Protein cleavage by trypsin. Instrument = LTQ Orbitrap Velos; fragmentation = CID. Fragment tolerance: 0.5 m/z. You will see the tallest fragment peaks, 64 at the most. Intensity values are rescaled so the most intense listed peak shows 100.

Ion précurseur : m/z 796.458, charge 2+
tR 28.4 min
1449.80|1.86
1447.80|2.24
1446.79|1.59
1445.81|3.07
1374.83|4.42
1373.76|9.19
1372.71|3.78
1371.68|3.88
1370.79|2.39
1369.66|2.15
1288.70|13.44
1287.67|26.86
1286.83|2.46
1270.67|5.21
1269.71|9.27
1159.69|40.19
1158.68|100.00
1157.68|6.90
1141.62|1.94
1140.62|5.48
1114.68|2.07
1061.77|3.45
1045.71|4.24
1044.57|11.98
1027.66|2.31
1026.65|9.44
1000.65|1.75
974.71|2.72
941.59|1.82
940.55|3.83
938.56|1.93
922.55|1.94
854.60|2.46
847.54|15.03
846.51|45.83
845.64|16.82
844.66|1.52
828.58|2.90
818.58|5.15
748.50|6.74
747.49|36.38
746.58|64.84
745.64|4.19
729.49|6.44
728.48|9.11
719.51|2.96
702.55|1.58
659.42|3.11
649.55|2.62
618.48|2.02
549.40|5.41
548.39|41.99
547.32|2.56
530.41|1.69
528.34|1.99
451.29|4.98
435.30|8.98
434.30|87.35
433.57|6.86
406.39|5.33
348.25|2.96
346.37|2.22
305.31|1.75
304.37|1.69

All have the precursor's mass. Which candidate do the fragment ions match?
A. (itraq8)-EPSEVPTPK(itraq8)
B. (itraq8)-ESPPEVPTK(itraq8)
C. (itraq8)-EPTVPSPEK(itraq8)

Answer: A

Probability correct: 0.99
Matched peaks: y1 = 451.29; y2 = 548.39; y3 = 649.55; y4 = 746.58; y5 = 845.64; y6 = 974.71; y7 = 1061.77; y8 = 1158.68; b1 = 434.30; b3 = 618.48; b5 = 846.51; b7 = 1044.57; y2-H2O = 530.41; y4-H2O = 728.48; y8-H2O = 1140.62; b7-H2O = 1026.65; a1 = 406.39; a4 = 719.51; a5 = 818.58; b1 iso1 = 435.30; y2 iso1 = 549.40; b5 iso1 = 847.54; b7-H2O iso1 = 1027.66; b7 iso1 = 1045.71; y8 iso1 = 1159.69